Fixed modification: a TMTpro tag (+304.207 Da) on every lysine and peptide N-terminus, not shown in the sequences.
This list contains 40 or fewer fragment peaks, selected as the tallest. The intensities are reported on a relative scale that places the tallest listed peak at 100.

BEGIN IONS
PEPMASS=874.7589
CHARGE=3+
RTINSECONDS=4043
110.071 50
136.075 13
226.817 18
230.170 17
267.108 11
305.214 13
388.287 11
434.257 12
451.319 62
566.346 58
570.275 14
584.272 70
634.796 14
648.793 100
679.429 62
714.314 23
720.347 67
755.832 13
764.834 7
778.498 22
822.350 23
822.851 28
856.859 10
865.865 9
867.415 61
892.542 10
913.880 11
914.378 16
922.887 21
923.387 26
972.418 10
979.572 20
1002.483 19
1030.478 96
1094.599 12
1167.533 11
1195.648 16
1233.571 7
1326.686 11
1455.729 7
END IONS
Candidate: EGNDFYHEMTDSNVIDK
Probability correct: 99%
Modifications: only the fixed ones
Elemental formula: C101[13C]14H174N24[15N]4O39S
Error: -0.6 ppm
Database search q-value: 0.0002
Measured neutral mass: 2621.255 Da
Stretches of unproven order: G2-D4
Matched peaks:
| m/z | ion |
|---|---|
| 110.071 | imm. H |
| 136.075 | imm. Y |
| 267.108 | internal HE |
| 305.214 | intact tag |
| 434.257 | b1 |
| 451.319 | y1 |
| 566.346 | y2 |
| 584.272 | b7^2+ |
| 648.793 | b8^2+ |
| 679.429 | y3 |
| 714.314 | b9^2+ |
| 720.347 | b4 |
| 755.832 | b10-18^2+ |
| 764.834 | b10^2+ |
| 778.498 | y4 |
| 822.350 | b11^2+ |
| 822.851 | b11^2+ M+1 |
| 856.859 | b12-18^2+ |
| 865.865 | b12^2+ |
| 867.415 | b5 |
| 892.542 | y5 |
| 913.880 | b13-18^2+ |
| 914.378 | b13-17^2+ |
| 922.887 | b13^2+ |
| 923.387 | b13^2+ M+1 |
| 972.418 | b14^2+ |
| 979.572 | y6 |
| 1002.483 | a6 |
| 1030.478 | b6 |
| 1094.599 | y7 |
| 1167.533 | b7 |
| 1195.648 | y8 |
| 1326.686 | y9 |
| 1455.729 | y10 |

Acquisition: Digestion was done with trypsin. These spectra were measured on Orbitrap Fusion Lumos.